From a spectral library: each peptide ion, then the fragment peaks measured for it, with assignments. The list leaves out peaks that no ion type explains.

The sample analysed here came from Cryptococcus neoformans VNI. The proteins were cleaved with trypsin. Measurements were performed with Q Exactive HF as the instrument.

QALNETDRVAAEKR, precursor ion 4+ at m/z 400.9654
72.081,8 [immonium V]  74.061,7 [immonium T]  84.045,22 [immonium E-H2O]  86.097,100 [immonium L/I]  87.056,9 [immonium N]
101.071,6 [a1]  102.055,13 [immonium E]  172.108,3 [a2]  175.119,11 [y1]  182.093,5 [b2-H2O]
183.077,10 [b2-NH3]  216.098,4 [int(NE-CO)]  228.134,7 [int(LN)]  244.092,4 [int(NE)]  295.177,4 [b3-H2O]
296.160,5 [b3-NH3]  303.214,13 [y2]  349.198,3 [y9+++]  396.463,5 [prec-H2O++++]  396.713,10 [prec-NH3++++]
409.220,10 [b4-H2O]  432.257,5 [y3]  472.767,7 [y8++]  503.293,8 [y4]  523.291,9 [y9++]
574.332,3 [y5]  587.812,9 [y10++]  644.833,10 [y11++]
Reliability: 0.99

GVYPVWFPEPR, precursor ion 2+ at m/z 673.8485
70.066,16 [immonium P]  72.081,8 [immonium V]  84.045,1 [immonium E-H2O]  102.055,1 [immonium E]  120.081,5 [immonium F]
129.102,11 [a2]  136.076,100 [immonium Y]  157.097,10 [b2]  159.091,4 [immonium W]  169.133,25 [int(PV-CO)]
175.119,2 [y1]  197.128,29 [int(PV)]  233.128,2 [int(YP-CO)]  261.123,6 [int(YP)]  272.171,22 [y2]
286.155,2 [int(VW)]  302.149,1 [b3-H2O]  320.159,12 [b3]  334.154,2 [int(WF)]  360.191,6 [int(VYP)]
383.207,11 [y3-H2O]  401.215,1 [y3]  417.212,7 [b4]  488.286,2 [a5]  498.266,29 [y4]
514.271,22 [y8++]  516.281,2 [b5]  530.277,5 [int(PVWF)]  546.272,2 [int(YPVW)]  595.802,13 [y9++]
645.335,23 [y5]  702.362,2 [b6]  756.370,2 [int(PVWFPE)]  831.412,14 [y6]  930.482,2 [y7]
1027.532,2 [y8]
Reliability: 0.99